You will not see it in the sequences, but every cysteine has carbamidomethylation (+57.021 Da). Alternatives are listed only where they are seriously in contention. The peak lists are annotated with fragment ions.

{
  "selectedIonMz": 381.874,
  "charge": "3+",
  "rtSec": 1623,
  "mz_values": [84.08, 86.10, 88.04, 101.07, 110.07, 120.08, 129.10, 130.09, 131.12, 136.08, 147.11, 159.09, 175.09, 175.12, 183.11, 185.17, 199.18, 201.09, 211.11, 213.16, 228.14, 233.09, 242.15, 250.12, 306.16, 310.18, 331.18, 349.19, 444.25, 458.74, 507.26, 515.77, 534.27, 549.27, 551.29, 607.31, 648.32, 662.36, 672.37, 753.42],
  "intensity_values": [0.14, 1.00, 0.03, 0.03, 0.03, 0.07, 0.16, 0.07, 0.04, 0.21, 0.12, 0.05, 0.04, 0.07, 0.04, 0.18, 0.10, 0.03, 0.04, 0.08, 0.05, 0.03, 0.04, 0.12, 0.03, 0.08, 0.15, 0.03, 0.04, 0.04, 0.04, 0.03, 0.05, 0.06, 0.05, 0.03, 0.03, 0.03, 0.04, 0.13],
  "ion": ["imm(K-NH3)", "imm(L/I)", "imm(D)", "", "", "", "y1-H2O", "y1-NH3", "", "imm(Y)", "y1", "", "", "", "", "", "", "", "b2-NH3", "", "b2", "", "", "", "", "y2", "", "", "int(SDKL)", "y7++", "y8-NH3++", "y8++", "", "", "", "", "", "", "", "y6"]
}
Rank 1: INYSDKLYK (almost certain)
Mods: none
Elemental formula: C53H82N12O16
Theoretical neutral mass: 1142.5972 Da
Intensity explained: 60%
Backbone bonds with an ion: 5 of 8
Protein's organism: Mus musculus
Neutral mass: 1142.600 Da
Residues whose order the peaks leave open: S4-L7

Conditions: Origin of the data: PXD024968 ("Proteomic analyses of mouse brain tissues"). In terms of species, the sample is from Mus musculus. The protease here was trypsin. How were the spectra acquired? On Q Exactive HF, using HCD.